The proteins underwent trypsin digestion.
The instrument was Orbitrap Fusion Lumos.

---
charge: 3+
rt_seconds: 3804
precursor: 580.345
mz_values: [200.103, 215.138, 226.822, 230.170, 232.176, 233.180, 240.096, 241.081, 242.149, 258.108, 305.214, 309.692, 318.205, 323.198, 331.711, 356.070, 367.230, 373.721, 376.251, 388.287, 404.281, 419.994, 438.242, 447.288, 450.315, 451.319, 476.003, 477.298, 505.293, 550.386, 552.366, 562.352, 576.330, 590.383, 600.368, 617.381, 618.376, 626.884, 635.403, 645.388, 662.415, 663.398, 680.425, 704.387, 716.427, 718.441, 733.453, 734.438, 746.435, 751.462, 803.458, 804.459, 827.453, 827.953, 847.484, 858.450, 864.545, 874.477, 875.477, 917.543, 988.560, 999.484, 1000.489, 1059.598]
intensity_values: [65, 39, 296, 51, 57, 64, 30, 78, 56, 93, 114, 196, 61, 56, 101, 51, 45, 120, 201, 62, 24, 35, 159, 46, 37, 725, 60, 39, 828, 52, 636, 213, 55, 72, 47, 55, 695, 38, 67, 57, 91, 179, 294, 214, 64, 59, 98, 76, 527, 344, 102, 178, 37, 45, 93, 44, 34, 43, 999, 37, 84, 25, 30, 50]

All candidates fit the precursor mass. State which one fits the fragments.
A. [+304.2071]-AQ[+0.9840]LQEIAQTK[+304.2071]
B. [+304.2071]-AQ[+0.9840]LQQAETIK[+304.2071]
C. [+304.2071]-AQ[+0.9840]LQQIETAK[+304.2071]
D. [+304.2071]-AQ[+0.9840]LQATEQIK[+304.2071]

[+304.2071]-AQ[+0.9840]LQEIAQTK[+304.2071], labeled A. Looking at matched b and y ions, we get 12 for A, 5 for B, 5 for C and 5 for D.

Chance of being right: 0.99
Interpreted peaks: 875.477 b5 | 505.293 b2 | 451.319 y1 | 618.376 b3 | 552.366 y2 | 746.435 b4 | 751.462 y4 | 680.425 y3 | 376.251 b1 | 663.398 y3-NH3 | 305.214 tag ion | 331.711 y3-H2O²⁺ | 733.453 y4-H2O | 258.108 QE internal | 847.484 a5 | 662.415 y3-H2O | 988.560 b6 | 734.438 y4-NH3 | 590.383 a3 | 200.103 AQ internal | 718.441 a4 | 242.149 LQ internal | 1059.598 b7 | 600.368 b3-H2O | 367.230 y4-H2O²⁺ | 858.450 b5-NH3 | 477.298 a2 | 864.545 y5 | 240.096 QE-H2O internal